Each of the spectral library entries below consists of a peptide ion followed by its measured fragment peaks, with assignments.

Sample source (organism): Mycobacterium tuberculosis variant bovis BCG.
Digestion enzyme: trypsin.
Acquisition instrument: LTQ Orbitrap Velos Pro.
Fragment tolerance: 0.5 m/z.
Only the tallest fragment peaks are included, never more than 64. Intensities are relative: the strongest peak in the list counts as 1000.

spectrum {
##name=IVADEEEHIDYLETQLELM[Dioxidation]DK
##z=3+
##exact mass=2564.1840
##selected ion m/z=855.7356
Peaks
(425.22,105) = y3
(538.27,201) = y4
(643.99,50)
(658.01,138) = b11 2+
(667.35,277) = y5
(668.36,80) = y5 iso1
(714.62,122) = b12 2+
(722.57,57)
(733.53,71)
(764.27,68)
(778.80,130) = b13 2+
(779.52,166)
(780.42,313) = y6
(781.44,125) = y6 iso1
(820.64,88) = b14-H2O 2+
(829.67,157) = b14 2+
(837.73,60)
(838.53,91)
(844.46,133)
(884.31,57)
(885.07,89)
(889.72,45)
(890.66,49) = y14 2+
(891.56,55)
(893.65,200) = b15 2+
(908.48,148) = y7
(909.51,46) = y7 iso1
(941.33,87)
(950.22,399) = b16 2+
(951.06,75)
(958.62,44)
(1005.78,69)
(1009.56,247) = y8
(1010.55,136) = y8 iso1
(1011.53,45)
(1014.74,368) = b17 2+
(1015.48,97)
(1019.65,42) = y16 2+
(1062.41,51)
(1071.29,199) = b18 2+
(1072.15,70)
(1120.49,57) = y9-H2O
(1132.81,48)
(1138.62,185) = y9
(1139.60,107) = y9 iso1
(1141.71,88) = y18 2+
(1142.49,57)
(1143.90,90)
(1144.77,63)
(1151.58,112) = b10
(1152.78,355) = b19 2+
(1153.53,113)
(1168.21,405) = y19-H2O 2+
(1169.07,166)
(1177.31,1000) = y19 2+
(1178.08,217)
(1210.33,123) = b20 2+
(1226.83,44) = y20 2+
(1314.61,144) = b11
(1315.58,107) = b11 iso1
(1427.70,100) = b12
(1428.68,75) = b12 iso1
(1556.81,66) = b13
(1557.78,43) = b13 iso1
}
Confidence in the match: 0.90

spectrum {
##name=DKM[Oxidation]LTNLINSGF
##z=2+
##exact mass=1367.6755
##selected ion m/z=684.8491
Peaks
(244.13,76) = b2
(299.17,433)
(310.15,106) = y3
(370.24,117)
(387.25,59)
(406.17,113) = y4-H2O
(407.26,377)
(408.34,106)
(412.24,179)
(424.16,312) = y4
(429.15,76)
(500.35,61)
(504.36,140) = b4
(520.34,88) = y5-NH3
(537.19,281) = y5
(571.44,71)
(573.81,160) = b10 2+
(577.09,180)
(584.58,103)
(587.31,113) = b5-H2O
(588.31,64)
(591.51,75)
(593.52,296)
(602.40,184) = b11 2+
(605.31,210) = b5
(643.52,69)
(649.54,87)
(650.42,250) = y6
(651.47,64) = y6 iso1
(652.92,63)
(656.40,67)
(658.50,108)
(662.06,62)
(663.34,68)
(665.45,64)
(666.81,448)
(667.54,484)
(668.45,1000)
(672.87,62)
(675.64,262)
(676.38,83)
(702.33,92) = b6-NH3
(719.39,143) = b6
(764.43,232) = y7
(815.45,120) = b7-NH3
(832.43,311) = b7
(833.39,65) = b7 iso1
(847.37,68) = y8-H2O
(865.48,152) = y8
(927.62,76) = b8-H2O
(928.53,213) = b8-NH3
(945.51,884) = b8
(946.51,135) = b8 iso1
(952.44,133)
(953.59,178)
(960.50,243) = y9-H2O
(961.49,224)
(962.50,83)
(1059.58,278) = b9
(1082.54,72)
(1123.58,77)
(1124.61,77)
(1146.59,78) = b10
(1153.59,101)
}
Confidence in the match: 0.99

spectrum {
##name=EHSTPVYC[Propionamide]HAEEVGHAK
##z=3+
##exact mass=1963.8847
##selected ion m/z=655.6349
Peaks
(221.05,27)
(249.03,94) = b2-H2O
(267.07,38) = b2
(336.16,52) = b3-H2O
(393.25,20)
(401.15,25)
(411.25,24)
(412.18,20)
(419.13,88)
(420.22,25)
(437.18,90) = b4-H2O
(438.26,20) = b4-H2O iso1
(489.41,28) = y9 2+
(511.39,25) = y5
(554.40,32)
(576.28,27) = y10 2+
(590.03,46)
(594.64,22)
(595.38,26)
(597.42,19)
(610.37,30)
(612.55,104)
(614.59,21)
(620.31,28)
(621.49,19)
(622.65,29)
(623.61,56)
(625.44,20)
(626.42,23)
(627.51,33)
(628.35,27)
(631.69,40)
(632.45,28)
(633.33,23)
(635.13,50)
(636.55,105)
(637.59,219)
(638.24,294)
(639.31,42)
(640.41,30)
(641.39,24)
(643.79,1000)
(644.41,197)
(646.15,64)
(646.85,38)
(707.51,20) = y12 2+
(718.96,20)
(728.05,20) = b12 2+
(747.50,30)
(756.03,722) = y13 2+
(756.84,93)
(769.47,52) = y7
(770.44,22) = y7 iso1
(797.37,21)
(806.60,259) = y14 2+
(807.46,24)
(823.52,43)
(840.62,104) = y8
(841.50,75)
(850.08,587) = y15 2+
(850.91,110)
(901.16,26)
(910.25,32)
(977.46,24) = y9
}
Confidence in the match: 0.90